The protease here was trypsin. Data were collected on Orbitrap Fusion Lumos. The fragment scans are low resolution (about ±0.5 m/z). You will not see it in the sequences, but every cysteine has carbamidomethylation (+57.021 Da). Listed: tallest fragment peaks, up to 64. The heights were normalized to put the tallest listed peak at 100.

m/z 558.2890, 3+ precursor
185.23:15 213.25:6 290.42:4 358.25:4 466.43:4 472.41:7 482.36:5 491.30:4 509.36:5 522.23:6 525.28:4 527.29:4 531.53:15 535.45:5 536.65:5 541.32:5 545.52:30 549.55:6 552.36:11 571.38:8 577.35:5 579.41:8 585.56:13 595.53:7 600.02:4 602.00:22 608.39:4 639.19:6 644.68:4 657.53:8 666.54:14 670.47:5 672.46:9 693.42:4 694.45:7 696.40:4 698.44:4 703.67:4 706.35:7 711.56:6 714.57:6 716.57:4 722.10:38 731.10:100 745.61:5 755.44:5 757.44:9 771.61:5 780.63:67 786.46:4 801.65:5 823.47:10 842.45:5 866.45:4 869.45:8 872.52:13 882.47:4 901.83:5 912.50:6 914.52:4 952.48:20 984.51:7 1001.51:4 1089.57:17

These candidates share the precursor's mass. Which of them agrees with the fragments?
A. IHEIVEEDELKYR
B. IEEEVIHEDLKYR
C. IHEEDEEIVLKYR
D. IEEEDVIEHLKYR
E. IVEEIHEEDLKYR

Answer: E, IVEEIHEEDLKYR.

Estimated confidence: secure, 99%
Fragment assignments: [(185.23, "a2"), (213.25, "b2"), (466.43, "y3"), (545.52, "y8^2"), (552.36, "precursor-18^3"), (579.41, "y4"), (602.00, "y9^2"), (657.53, "y10-18^2"), (666.54, "y10^2"), (694.45, "y5"), (722.10, "y11-18^2"), (731.10, "y11^2"), (780.63, "y12^2"), (823.47, "y6"), (952.48, "y7"), (1089.57, "y8")]